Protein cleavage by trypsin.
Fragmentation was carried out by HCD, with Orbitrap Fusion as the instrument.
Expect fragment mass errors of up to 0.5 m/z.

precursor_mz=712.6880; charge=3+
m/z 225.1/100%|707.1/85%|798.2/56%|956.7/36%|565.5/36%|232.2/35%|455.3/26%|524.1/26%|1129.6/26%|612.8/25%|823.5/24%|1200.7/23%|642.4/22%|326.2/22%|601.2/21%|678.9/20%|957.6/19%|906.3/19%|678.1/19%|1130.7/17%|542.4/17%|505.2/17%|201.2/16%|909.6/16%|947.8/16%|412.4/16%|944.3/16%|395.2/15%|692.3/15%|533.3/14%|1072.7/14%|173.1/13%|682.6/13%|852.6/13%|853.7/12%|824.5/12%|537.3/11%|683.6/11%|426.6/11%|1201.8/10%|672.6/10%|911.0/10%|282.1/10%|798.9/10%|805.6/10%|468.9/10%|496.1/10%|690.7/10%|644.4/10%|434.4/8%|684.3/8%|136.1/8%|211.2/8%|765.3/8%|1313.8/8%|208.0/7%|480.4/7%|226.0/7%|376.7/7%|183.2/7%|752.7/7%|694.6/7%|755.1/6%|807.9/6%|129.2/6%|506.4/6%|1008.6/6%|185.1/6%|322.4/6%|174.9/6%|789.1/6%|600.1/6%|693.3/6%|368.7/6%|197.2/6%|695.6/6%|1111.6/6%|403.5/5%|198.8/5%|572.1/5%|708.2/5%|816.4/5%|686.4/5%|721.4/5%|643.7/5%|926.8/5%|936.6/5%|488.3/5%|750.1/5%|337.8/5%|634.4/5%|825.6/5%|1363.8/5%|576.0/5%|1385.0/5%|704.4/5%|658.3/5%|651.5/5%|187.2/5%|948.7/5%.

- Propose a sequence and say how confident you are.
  {"SHTSEPLAIAGYGPLHASDGR": 0.99}

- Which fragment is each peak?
  232.2: y2, 434.4: y4, 505.2: y5, 642.4: y6, 852.6: y8, 909.6: y9, 455.3: y9²⁺, 1072.7: y10, 1129.6: y11, 565.5: y11²⁺, 1200.7: y12, 601.2: y12²⁺, 1313.8: y13, 1385.0: y14, 798.2: y16²⁺, 906.3: y18²⁺, 956.7: y19²⁺, 225.1: b2, 326.2: b3, 542.4: b5, 376.7: b7²⁺, 823.5: b8, 412.4: b8²⁺, 936.6: b9, 468.9: b9²⁺, 488.3: y5-NH3, 1111.6: y11-H2O, 805.6: b8-H2O, 1363.8: b14-H2O, 682.6: b14-H2O²⁺, 197.2: a2, 395.2: b4-H2O or y12-H2O³⁺, 707.1: precursor-H2O³⁺, 136.1: imm Y, 506.4: y5 13C, 824.5: b8 13C, 1130.7: y11 13C, 1201.8: y12 13C

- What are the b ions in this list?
  b2, b3, b5, b7, b8 and b9.

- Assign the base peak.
  The annotation at m/z 225.1 is b2, which stands for the first 2 residues (SH), charge 1+.

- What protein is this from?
  Ribosome maturation factor RimM (rimM, A9W0G2), residues 64 to 84.

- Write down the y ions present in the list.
  y2, y4, y5, y6, y8, y9, y10, y11, y12, y13, y14, y16, y18 and y19.